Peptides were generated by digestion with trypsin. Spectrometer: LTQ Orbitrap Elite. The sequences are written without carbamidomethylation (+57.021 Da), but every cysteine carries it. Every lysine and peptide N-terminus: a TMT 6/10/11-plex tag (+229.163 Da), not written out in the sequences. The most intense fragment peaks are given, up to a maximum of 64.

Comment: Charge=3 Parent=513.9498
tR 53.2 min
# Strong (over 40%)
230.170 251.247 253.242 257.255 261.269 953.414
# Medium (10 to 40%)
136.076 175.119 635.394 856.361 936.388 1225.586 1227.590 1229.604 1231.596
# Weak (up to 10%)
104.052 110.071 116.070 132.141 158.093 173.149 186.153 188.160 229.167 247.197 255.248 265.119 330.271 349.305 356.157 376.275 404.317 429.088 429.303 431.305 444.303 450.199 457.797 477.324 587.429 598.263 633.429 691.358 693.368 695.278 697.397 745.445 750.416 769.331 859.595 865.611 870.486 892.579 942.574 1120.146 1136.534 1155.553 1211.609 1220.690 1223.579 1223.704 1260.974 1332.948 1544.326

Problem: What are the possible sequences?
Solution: KPSGNMYER
Match probability: 0.99

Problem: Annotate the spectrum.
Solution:
104.052 → immonium M
136.076 → immonium Y
158.093 → y1-NH3
175.119 → y1
230.170 → intact tag
450.199 → y3-NH3
587.429 → b1
598.263 → y4
695.278 → y5-NH3
769.331 → y6
856.361 → y7
936.388 → y8-NH3
942.574 → b5
953.414 → y8

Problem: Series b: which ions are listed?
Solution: b1 and b5.

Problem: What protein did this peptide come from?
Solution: NADH dehydrogenase [ubiquinone] 1 alpha subcomplex subunit 11 (MGAL_10B031310, A0A8B6EXL9), residues 174 to 182.

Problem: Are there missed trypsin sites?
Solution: No site was missed.